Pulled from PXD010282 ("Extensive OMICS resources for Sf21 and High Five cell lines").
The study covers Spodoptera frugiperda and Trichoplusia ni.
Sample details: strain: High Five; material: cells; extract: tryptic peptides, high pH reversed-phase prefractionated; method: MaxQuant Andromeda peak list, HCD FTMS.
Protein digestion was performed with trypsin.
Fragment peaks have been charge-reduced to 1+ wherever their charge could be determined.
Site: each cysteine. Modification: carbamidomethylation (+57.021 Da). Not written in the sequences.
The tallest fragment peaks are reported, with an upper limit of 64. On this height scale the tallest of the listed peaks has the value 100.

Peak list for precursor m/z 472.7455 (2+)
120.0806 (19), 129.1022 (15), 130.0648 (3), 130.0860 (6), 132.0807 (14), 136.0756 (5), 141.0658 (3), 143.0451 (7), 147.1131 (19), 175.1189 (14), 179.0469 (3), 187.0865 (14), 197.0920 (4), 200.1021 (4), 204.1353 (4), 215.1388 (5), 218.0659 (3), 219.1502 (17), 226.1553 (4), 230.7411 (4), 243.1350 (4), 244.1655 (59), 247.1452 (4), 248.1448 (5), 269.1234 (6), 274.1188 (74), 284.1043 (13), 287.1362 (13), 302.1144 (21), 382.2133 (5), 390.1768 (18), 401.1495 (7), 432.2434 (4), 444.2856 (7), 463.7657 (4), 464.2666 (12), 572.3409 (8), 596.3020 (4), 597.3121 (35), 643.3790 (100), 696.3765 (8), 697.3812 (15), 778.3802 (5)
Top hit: DWAQSLPK
Confidence in the match: 0.98
Modifications: none
Theoretical neutral mass: 943.4763 Da
Precursor error: +0.1 ppm
Explained intensity: 58%
Cleavages seen: 5 of 7
Species: Trichoplusia ni
Neutral mass: 943.476 Da
Explained peaks: y_1-H2O (129.1022) | y_1-NH3 (130.0860) | y_1 (147.1131) | AQ internal (200.1021) | y_2-H2O (226.1553) | y_2 (244.1655) | AQS-H2O internal (269.1234) | a_2 (274.1188) | b_2-H2O (284.1043) | AQS internal (287.1362) | b_2 (302.1144) | y_4 (444.2856) | y_5 (572.3409) | y_6 (643.3790)